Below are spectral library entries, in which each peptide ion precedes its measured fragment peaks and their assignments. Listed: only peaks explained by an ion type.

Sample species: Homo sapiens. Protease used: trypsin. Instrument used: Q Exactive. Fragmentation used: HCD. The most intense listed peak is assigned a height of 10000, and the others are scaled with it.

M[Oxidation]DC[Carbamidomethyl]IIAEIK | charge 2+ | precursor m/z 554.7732
84.0449/894 "E-H2O immonium"
84.0813/1406 "K-NH3 immonium"
86.0970/10000 "L/I immonium"
102.0553/1015 "E immonium"
129.1022/2496 "y1-H2O"
130.0862/1031 "y1-NH3"
133.0429/587 "C(cam) immonium"
147.1127/2083 "y1"
199.0710/606 "b2-CH4SO"
260.1964/2131 "y2"
263.0687/827 "b2"
314.1712/552 "int IAE"
359.1013/356 "b3-CH4SO"
371.2299/499 "y3-H2O"
389.2394/491 "y3"
423.0999/908 "b3"
427.2543/334 "int IIAE"
460.2764/1960 "y4"
522.7726/749 "precursor-CH4SO++"
573.3601/1700 "y5"
686.4431/820 "y6"
846.4739/644 "y7"
961.5009/374 "y8"
Conf.: 0.99

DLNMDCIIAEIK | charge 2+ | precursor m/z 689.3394
104.0531/245 "M immonium"
129.1021/464 "y1-H2O"
130.0862/375 "y1-NH3"
147.1125/939 "y1"
201.0857/146 "int AE"
201.1230/10000 "a2"
215.1384/181 "int EI-CO"
218.0953/792 "int NM-CO"
219.0793/133 "int MD-CO"
228.1339/270 "int LN"
229.1179/2932 "b2"
242.1856/134 "y2-H2O"
243.1334/135 "int EI"
246.0902/588 "int NM"
247.0728/161 "int MD"
260.1963/1359 "y2"
314.1705/407 "int IAE"
315.1664/145 "a3"
325.1503/266 "b3-H2O"
330.1842/151 "int CII"
332.1265/369 "int DCI"
343.1606/2080 "b3"
350.0817/128 "int MDC"
361.1180/252 "int NMD"
371.2283/561 "y3-H2O"
389.2386/555 "y3"
401.2232/140 "int CIIA"
427.2542/232 "int IIAE"
445.2104/364 "int DCII"
460.2757/1753 "y4"
463.1675/173 "int MDCI"
464.1257/233 "int NMDC"
474.2028/166 "b4"
573.3602/1315 "y5"
686.4434/626 "y6"
789.4517/1411 "y7"
886.4680/139 "y8-H2O"
904.4789/2869 "y8"
1035.5192/1525 "y9"
1132.5359/670 "y10-NH3"
1149.5626/1471 "y10"
Conf.: 0.99

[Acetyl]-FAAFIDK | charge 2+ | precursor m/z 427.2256
84.0811/171 "K-NH3 immonium"
86.0968/676 "L/I immonium"
115.0864/1054 "int AA-CO"
120.0807/10000 "F immonium"
129.1021/577 "y1-H2O"
130.0863/384 "y1-NH3"
143.0810/665 "int AA"
147.1124/1172 "y1"
162.0909/9136 "a1"
190.0857/3872 "b1"
191.1176/390 "int AF-CO"
219.1117/627 "int AF"
233.1644/600 "int FI-CO"
244.1290/398 "y2-H2O"
261.1221/1615 "b2"
261.1586/132 "int FI"
261.6497/104 "y4++"
262.1391/3586 "y2"
290.1488/1976 "int AAF"
332.1595/389 "b3"
375.2218/2019 "y3"
376.1844/353 "int FID"
522.2903/2174 "y4"
593.3279/1512 "y5"
664.3647/2927 "y6"
Conf.: 0.90